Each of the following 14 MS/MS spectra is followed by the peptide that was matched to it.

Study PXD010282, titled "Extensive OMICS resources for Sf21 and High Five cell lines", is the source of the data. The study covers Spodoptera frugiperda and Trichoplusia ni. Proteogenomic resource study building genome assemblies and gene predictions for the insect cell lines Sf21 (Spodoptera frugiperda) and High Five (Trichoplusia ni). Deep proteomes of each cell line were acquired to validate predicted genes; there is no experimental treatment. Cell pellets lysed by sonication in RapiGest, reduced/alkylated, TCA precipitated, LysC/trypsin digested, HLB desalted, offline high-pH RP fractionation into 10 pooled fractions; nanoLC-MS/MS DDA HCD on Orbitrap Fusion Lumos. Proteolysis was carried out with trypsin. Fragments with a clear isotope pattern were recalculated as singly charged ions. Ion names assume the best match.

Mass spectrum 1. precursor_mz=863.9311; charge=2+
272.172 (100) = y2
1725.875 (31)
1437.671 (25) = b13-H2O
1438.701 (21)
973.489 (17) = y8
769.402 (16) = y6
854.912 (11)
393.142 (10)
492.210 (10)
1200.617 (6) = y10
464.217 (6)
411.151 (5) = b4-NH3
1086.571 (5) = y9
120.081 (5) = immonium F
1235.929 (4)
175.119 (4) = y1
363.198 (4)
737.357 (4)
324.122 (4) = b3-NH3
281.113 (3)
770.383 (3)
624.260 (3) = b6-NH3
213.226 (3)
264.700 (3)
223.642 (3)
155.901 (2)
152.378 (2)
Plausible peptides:
  QPDSVNLGFPVWDPR [90%]
Monoisotopic mass: 1725.8475 Da
Measured neutral mass: 1725.848 Da

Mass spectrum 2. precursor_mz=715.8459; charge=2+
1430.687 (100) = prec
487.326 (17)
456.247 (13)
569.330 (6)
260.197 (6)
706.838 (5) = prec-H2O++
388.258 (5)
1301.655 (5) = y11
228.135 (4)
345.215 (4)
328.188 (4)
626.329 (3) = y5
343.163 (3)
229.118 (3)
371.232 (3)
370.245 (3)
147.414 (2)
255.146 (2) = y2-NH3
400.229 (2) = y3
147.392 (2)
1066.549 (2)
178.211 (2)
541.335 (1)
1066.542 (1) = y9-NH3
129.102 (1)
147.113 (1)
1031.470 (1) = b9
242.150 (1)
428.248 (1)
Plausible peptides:
  EMSPFGRPEQPR [90%]
Monoisotopic mass: 1429.6772 Da
Measured neutral mass: 1429.677 Da

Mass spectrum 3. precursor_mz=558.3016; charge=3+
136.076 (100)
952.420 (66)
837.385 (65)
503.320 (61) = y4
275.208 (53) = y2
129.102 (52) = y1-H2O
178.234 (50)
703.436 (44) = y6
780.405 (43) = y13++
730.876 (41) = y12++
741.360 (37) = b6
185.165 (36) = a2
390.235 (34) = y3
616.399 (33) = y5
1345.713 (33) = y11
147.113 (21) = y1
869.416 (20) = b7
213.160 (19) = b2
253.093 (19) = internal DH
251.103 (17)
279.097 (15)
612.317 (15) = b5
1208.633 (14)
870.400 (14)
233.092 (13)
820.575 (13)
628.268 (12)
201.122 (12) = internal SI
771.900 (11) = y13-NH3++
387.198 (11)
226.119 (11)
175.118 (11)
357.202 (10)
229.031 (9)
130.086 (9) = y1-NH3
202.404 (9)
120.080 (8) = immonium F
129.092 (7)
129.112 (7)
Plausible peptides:
  IVDHFEQTSIIDKK [99%]
Monoisotopic mass: 1671.8832 Da
From protein: G2/mitotic-specific cyclin-B1 (LOC113496715, A0A7E5VU40)
Measured neutral mass: 1671.883 Da

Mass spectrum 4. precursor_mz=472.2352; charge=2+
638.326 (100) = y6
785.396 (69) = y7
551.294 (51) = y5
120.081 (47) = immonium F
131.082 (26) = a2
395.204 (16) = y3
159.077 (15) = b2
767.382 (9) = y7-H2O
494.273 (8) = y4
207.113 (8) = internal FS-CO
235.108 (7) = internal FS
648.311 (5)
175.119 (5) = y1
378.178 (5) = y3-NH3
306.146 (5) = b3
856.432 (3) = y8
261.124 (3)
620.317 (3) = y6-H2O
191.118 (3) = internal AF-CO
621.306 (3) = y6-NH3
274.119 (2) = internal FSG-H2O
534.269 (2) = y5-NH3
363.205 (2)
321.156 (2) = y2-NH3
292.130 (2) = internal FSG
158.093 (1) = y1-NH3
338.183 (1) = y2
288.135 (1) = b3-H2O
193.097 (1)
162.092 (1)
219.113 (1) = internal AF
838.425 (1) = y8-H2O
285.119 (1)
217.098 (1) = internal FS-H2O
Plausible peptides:
  SAFSGVGYR [99%]
Monoisotopic mass: 942.4559 Da
Measured neutral mass: 942.456 Da

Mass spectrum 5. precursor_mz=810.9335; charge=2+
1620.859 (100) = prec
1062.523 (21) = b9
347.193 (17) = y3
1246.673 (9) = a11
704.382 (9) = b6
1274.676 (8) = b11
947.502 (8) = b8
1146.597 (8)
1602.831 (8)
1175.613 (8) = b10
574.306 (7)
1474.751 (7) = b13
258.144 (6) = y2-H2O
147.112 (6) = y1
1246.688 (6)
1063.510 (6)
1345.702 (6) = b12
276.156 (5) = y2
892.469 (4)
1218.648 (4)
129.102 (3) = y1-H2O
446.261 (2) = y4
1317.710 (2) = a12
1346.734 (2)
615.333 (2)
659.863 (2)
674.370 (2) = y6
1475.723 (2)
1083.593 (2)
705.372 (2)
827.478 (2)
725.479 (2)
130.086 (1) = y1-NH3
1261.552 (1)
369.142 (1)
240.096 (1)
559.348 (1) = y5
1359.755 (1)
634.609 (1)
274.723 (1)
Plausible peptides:
  RTIFGEKDDLVAEK [99%]
Monoisotopic mass: 1619.8519 Da
Measured neutral mass: 1619.852 Da

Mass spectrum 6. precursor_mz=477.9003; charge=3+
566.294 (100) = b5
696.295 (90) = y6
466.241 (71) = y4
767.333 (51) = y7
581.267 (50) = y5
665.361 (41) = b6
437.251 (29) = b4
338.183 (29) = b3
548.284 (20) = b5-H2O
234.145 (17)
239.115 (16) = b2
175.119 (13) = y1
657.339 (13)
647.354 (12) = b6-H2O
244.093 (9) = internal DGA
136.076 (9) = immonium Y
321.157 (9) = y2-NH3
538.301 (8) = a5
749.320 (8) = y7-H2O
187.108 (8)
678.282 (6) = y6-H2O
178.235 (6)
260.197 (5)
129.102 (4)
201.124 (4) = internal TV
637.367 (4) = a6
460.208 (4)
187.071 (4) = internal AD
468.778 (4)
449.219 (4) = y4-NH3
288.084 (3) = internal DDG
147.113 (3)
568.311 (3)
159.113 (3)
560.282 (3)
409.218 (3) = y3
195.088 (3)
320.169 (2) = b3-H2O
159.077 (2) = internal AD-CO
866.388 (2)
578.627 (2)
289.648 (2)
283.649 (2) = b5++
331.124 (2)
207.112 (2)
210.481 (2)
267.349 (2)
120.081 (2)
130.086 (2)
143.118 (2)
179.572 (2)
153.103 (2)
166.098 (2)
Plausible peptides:
  HTVVEVADDGAYR [99%]
Monoisotopic mass: 1430.6790 Da
From protein: Fatty acid synthase (LOC113498344, A0A7E5W0P0)
Measured neutral mass: 1430.679 Da

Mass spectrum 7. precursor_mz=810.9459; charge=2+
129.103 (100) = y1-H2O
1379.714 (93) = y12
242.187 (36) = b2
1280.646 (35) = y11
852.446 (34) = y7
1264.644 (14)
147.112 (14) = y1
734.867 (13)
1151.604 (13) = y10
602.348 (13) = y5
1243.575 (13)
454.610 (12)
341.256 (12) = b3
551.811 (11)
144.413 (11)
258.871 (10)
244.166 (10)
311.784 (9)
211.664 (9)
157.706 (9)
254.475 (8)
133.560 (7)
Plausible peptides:
  LKVEDALSYLDQVK [90%]
Monoisotopic mass: 1619.8770 Da
Measured neutral mass: 1619.877 Da

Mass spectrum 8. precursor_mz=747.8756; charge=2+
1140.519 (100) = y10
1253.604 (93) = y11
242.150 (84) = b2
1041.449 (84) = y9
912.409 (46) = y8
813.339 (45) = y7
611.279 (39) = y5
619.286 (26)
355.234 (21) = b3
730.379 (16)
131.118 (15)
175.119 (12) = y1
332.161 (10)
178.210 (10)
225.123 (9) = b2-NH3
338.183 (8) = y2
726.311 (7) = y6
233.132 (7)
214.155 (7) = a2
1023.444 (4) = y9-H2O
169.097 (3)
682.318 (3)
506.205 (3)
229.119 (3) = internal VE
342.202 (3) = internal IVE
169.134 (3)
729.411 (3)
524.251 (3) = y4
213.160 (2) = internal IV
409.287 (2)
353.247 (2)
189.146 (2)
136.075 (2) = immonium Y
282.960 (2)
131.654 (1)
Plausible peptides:
  LQIVEVSDSGEYR [99%]
Monoisotopic mass: 1493.7362 Da
From protein: Regulator of G-protein signaling loco isoform X1 (LOC113502048, A0A7E5WEV4)
Measured neutral mass: 1493.737 Da

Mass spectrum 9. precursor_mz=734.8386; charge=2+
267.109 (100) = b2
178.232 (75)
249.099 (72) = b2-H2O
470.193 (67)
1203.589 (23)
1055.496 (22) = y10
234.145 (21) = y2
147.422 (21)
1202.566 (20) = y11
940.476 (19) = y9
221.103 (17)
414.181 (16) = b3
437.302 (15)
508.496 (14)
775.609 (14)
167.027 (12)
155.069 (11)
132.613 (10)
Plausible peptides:
  EHFDTTAAYAQSK [90%]
Monoisotopic mass: 1467.6630 Da
From protein: Retinol dehydrogenase 11-like (LOC113497866, A0A7E5VYL6)
Measured neutral mass: 1467.663 Da

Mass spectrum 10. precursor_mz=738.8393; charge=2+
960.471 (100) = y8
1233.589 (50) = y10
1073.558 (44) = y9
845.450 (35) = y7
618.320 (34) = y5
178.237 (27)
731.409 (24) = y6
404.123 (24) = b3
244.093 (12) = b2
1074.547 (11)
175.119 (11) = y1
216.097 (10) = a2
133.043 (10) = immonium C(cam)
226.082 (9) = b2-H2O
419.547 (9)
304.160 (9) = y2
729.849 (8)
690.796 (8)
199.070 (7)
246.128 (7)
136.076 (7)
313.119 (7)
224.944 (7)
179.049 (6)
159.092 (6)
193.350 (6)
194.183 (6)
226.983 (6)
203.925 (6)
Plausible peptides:
  NEC(cam)LDNLSNLER [99%]
Monoisotopic mass: 1475.6675 Da
From protein: Breast cancer metastasis-suppressor 1-like protein (LOC113503653, A0A7E5WMY6)
Measured neutral mass: 1475.664 Da

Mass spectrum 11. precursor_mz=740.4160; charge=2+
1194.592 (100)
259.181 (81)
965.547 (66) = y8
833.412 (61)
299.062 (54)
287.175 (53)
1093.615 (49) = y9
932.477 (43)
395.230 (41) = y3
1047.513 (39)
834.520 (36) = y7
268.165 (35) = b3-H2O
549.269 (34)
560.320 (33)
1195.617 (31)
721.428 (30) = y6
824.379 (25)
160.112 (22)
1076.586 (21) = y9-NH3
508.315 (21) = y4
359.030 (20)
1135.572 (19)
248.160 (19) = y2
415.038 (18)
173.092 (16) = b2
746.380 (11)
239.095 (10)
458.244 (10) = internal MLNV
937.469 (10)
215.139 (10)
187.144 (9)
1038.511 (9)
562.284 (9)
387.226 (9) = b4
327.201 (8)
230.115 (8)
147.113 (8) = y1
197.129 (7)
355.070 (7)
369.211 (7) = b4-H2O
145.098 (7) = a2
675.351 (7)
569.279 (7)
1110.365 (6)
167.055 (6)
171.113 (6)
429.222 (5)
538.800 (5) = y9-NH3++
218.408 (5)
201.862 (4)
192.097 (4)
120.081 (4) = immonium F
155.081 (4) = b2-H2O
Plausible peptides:
  ATLTQMLNVIFTK [99%]
Monoisotopic mass: 1478.8167 Da
Measured neutral mass: 1478.817 Da

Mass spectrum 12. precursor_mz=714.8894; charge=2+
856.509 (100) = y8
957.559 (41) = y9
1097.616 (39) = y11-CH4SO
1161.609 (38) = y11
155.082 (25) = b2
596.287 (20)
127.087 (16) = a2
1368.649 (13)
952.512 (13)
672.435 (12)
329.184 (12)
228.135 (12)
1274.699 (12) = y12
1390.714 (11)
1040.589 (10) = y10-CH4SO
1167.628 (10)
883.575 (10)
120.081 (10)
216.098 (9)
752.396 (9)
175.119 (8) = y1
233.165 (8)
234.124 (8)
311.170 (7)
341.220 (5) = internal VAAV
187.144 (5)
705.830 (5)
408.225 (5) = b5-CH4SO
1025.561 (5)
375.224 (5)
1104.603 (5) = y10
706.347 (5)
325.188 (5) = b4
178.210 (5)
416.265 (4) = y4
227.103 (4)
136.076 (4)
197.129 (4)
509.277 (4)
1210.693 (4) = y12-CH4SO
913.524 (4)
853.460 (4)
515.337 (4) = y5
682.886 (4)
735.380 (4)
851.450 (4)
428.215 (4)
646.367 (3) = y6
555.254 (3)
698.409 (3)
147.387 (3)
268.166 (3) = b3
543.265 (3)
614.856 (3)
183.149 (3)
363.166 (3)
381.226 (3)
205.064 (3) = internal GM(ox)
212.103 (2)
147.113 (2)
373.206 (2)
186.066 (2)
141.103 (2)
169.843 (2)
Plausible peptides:
  GPLGM(ox)TPLMVAAVR [99%]
Monoisotopic mass: 1427.7629 Da
Measured neutral mass: 1427.764 Da

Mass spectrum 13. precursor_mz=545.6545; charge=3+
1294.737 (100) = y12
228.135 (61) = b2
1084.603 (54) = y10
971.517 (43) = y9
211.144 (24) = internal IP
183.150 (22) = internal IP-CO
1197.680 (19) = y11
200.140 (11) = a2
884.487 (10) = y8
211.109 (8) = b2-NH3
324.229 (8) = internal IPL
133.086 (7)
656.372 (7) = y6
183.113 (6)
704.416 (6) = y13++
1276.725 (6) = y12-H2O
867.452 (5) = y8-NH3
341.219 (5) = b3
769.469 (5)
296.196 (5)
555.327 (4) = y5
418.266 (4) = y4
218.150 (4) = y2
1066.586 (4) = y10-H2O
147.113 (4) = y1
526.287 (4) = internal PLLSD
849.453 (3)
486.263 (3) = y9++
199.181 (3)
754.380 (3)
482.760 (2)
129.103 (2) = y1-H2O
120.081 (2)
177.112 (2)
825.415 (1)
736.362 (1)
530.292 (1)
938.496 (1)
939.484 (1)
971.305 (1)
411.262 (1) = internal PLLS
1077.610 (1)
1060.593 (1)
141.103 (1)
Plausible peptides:
  INIPLLSDLTHSIAK [99%]
Monoisotopic mass: 1633.9403 Da
From protein: thioredoxin-dependent peroxiredoxin (LOC113500774, A0A7E5WAJ8)
Measured neutral mass: 1633.942 Da

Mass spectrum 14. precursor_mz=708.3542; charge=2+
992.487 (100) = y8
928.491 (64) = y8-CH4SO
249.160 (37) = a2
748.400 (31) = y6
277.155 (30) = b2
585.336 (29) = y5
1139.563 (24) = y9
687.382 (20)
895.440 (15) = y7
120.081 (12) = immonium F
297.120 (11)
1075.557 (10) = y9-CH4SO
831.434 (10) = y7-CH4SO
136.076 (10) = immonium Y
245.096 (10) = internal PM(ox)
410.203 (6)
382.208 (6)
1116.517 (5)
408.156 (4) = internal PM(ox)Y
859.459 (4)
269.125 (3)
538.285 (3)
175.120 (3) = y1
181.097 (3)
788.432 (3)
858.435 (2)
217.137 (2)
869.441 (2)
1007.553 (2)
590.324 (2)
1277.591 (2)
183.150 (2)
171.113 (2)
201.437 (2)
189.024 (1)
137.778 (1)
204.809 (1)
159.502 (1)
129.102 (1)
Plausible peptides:
  YLFPM(ox)YPELAR [99%]
Monoisotopic mass: 1414.6955 Da
Measured neutral mass: 1414.694 Da